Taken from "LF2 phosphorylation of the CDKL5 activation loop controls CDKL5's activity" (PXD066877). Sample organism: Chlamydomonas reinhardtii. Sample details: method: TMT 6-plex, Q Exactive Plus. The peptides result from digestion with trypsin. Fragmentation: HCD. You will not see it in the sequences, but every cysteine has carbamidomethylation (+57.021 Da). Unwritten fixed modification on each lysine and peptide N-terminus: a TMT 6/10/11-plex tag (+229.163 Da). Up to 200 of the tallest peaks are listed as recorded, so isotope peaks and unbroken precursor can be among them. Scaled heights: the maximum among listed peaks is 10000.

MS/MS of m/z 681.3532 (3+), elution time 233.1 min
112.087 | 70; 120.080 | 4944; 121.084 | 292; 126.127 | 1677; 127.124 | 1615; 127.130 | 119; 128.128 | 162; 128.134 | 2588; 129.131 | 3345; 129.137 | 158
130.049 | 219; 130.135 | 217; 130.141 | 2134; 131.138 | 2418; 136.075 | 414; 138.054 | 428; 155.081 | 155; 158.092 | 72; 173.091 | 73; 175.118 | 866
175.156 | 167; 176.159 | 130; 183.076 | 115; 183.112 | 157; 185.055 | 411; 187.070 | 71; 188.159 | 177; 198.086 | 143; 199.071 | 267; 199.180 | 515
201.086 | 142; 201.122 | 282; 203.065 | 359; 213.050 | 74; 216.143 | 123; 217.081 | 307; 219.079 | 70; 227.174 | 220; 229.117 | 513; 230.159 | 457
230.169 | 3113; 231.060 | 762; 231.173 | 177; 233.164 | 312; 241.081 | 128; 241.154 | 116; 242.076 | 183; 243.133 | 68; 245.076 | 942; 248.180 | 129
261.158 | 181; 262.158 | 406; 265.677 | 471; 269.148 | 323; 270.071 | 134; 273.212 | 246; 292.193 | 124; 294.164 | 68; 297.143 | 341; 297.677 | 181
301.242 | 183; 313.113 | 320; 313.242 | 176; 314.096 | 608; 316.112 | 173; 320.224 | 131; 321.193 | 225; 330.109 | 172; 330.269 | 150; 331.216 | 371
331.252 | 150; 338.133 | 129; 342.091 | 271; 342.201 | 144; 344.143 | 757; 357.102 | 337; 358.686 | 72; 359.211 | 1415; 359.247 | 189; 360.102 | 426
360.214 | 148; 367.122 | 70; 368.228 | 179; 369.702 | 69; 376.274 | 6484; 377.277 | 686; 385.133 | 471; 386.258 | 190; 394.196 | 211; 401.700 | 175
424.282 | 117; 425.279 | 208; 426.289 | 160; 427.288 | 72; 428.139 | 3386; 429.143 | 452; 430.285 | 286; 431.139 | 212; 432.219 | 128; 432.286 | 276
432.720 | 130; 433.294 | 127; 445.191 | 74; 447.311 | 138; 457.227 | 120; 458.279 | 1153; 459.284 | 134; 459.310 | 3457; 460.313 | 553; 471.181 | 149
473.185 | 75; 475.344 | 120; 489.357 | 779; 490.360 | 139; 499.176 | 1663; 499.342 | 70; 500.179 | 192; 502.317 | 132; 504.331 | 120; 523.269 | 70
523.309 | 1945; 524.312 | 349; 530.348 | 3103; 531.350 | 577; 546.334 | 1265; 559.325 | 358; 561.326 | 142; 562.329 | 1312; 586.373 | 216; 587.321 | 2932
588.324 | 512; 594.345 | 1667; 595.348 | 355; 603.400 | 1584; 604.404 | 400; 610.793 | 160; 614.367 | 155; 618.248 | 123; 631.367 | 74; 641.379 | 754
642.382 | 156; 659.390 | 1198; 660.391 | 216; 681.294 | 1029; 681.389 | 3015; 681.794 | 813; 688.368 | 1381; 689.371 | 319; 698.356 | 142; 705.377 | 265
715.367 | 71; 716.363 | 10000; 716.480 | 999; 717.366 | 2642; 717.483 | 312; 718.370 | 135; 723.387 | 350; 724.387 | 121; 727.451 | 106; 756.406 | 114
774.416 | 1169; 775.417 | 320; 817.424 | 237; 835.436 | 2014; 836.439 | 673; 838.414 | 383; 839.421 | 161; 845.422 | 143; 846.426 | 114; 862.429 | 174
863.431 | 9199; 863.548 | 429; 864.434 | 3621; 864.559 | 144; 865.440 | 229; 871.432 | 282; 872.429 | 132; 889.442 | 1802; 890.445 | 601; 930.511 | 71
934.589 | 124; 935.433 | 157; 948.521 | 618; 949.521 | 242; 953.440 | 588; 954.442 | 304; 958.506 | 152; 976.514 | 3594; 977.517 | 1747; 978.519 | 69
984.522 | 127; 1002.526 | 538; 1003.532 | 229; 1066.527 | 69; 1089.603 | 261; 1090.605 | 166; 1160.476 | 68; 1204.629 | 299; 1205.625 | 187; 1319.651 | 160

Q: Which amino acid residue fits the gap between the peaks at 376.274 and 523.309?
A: The residue matching the gap of 147.035 is methionine (M) with oxidation, residue mass 147.035.

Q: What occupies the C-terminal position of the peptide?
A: It is lysine (K).

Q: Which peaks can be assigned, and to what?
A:
m/z 376.27: y1
m/z 523.31: y2
m/z 262.16: y2++
m/z 594.35: y3
m/z 297.68: y3++
m/z 723.39: y4
m/z 838.41: y5
m/z 953.44: y6
m/z 1066.53: y7
m/z 359.21: b1
m/z 458.28: b2
m/z 587.32: b3
m/z 716.36: b4
m/z 863.43: b5
m/z 976.51: b6
m/z 1089.60: b7
m/z 1204.63: b8
m/z 1319.65: b9
m/z 359.25: y1-NH3
m/z 459.31: y2-CH4SO
m/z 230.16: y2-CH4SO++
m/z 530.35: y3-CH4SO
m/z 265.68: y3-CH4SO++
m/z 659.39: y4-CH4SO
m/z 705.38: y4-H2O
m/z 774.42: y5-CH4SO
m/z 889.44: y6-CH4SO
m/z 935.43: y6-H2O
m/z 1002.53: y7-CH4SO
m/z 698.36: b4-H2O
m/z 845.42: b5-H2O
m/z 958.51: b6-H2O
m/z 331.22: a1
m/z 430.29: a2
m/z 559.33: a3
m/z 688.37: a4
m/z 835.44: a5
m/z 948.52: a6
m/z 173.09: internal EA-CO
m/z 183.08: internal EA-H2O
m/z 199.18: internal LL-CO
m/z 201.09: internal EA
m/z 201.12: internal VE-CO
m/z 203.07: internal DD-CO
m/z 217.08: internal DE-CO
m/z 219.08: internal AM[+15.9949]
m/z 227.17: internal LL
m/z 229.12: internal VE
m/z 231.06: internal DD
m/z 233.16: internal FL-CO
m/z 245.08: internal DE
m/z 261.16: internal FL
m/z 316.11: internal DEA
m/z 342.09: internal DDE-H2O
m/z 342.20: internal LLD
m/z 344.14: internal LDD
m/z 360.10: internal DDE
m/z 431.14: internal DDEA
m/z 457.23: internal LLDD
m/z 473.19: internal LDDE
m/z 120.08: Imm-F
m/z 230.17: whole tag
m/z 126.13: tag reporter
m/z 127.12: tag reporter
m/z 127.13: tag reporter
m/z 128.13: tag reporter
m/z 128.13: tag reporter
m/z 129.13: tag reporter
m/z 129.14: tag reporter
m/z 130.14: tag reporter
m/z 130.14: tag reporter
m/z 131.14: tag reporter
m/z 121.08: Imm-F isotope
m/z 231.17: whole tag isotope
m/z 360.21: b1 isotope
m/z 377.28: y1 isotope
m/z 459.28: b2 isotope
m/z 460.31: y2-CH4SO isotope
m/z 524.31: y2 isotope
m/z 531.35: y3-CH4SO isotope
m/z 588.32: b3 isotope
m/z 595.35: y3 isotope
m/z 660.39: y4-CH4SO isotope
m/z 689.37: a4 isotope
m/z 717.37: b4 isotope
m/z 718.37: b4 2nd isotope
m/z 724.39: y4 isotope
m/z 775.42: y5-CH4SO isotope
m/z 836.44: a5 isotope
m/z 839.42: y5 isotope
m/z 846.43: b5-H2O isotope
m/z 864.43: b5 isotope
m/z 865.44: b5 2nd isotope
m/z 890.45: y6-CH4SO isotope
m/z 949.52: a6 isotope
m/z 954.44: y6 isotope
m/z 977.52: b6 isotope
m/z 978.52: b6 2nd isotope
m/z 1003.53: y7-CH4SO isotope
m/z 1090.61: b7 isotope
m/z 1205.63: b8 isotope

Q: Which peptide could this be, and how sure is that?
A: EVEEFLLDDEAM[+15.9949]K, probability 0.99